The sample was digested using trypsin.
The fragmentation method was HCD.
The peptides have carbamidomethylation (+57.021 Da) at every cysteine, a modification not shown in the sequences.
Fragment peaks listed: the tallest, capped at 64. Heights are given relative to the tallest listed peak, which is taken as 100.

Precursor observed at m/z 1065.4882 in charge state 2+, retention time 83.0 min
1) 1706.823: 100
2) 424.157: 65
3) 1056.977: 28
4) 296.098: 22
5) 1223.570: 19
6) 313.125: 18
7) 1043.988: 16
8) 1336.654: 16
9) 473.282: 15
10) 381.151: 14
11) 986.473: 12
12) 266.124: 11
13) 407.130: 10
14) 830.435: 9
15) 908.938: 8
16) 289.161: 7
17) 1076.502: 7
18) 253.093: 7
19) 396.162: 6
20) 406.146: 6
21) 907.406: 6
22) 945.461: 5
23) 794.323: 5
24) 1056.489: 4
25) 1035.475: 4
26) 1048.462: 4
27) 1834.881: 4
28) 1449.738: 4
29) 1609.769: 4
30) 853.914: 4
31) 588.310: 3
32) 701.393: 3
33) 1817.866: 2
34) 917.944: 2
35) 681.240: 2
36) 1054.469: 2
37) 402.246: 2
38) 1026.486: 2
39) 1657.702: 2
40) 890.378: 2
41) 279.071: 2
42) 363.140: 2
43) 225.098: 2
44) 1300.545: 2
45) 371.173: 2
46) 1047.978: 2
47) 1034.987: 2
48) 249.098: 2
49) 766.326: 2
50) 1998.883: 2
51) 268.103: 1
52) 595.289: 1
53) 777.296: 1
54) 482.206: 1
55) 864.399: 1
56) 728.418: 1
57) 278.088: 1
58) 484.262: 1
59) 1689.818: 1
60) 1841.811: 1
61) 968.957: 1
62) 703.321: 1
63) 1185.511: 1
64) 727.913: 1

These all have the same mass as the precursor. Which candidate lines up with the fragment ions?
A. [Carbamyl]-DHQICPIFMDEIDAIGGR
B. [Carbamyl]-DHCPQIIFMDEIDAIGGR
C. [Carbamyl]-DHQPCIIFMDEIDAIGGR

Candidate C, [Carbamyl]-DHQPCIIFMDEIDAIGGR.

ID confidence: firm, 99%
Peaks accounted for:
266.124 int. HQ
268.103 a2
278.088 b2-H2O
289.161 y3
296.098 b2
371.173 int. PCI
396.162 a3
402.246 y4
406.146 b3-H2O
407.130 b3-NH3
424.157 b3
473.282 y5
588.310 y6
681.240 b5
701.393 y7
766.326 a6
777.296 b6-NH3
794.323 b6
830.435 y8
853.914 y15^2
890.378 b7-NH3
907.406 b7
908.938 y16-H2O^2
917.944 y16^2
945.461 y9
986.473 y17^2
1026.486 a8
1054.469 b8
1056.489 precursor-H2O^2
1056.977 precursor-NH3^2
1076.502 y10
1185.511 b9
1223.570 y11
1300.545 b10
1336.654 y12
1449.738 y13
1609.769 y14
1657.702 b13
1706.823 y15
1817.866 y16-NH3
1834.881 y16
1841.811 b15